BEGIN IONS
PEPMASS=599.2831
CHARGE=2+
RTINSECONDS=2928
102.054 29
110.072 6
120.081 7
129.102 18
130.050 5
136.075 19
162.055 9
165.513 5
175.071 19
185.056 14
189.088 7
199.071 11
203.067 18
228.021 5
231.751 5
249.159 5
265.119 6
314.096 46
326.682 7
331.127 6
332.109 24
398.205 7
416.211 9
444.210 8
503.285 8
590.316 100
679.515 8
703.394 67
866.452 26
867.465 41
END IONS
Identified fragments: 503.285 = y(4) | 590.316 = y(5) | 703.394 = y(6) | 866.452 = y(7) | 203.067 = b(2) | 332.109 = b(3) | 129.102 = y(1)-H2O | 185.056 = b(2)-H2O | 314.096 = b(3)-H2O | 175.071 = a(2) | 331.127 = int. SEN | 444.210 = int. ISEN | 102.054 = immonium E | 136.075 = immonium Y
Call: DSEYISENIK (prob. 99%)
Error: -3.7 ppm
Explained intensity: 74%
Cleavages seen: 5 of 9
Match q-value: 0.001
Organism: Drosophila melanogaster
Order taken from the database: D1-S2, E7-K10

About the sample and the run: Sample origin: Drosophila melanogaster. The digestion used trypsin. The peptides were measured on Q Exactive.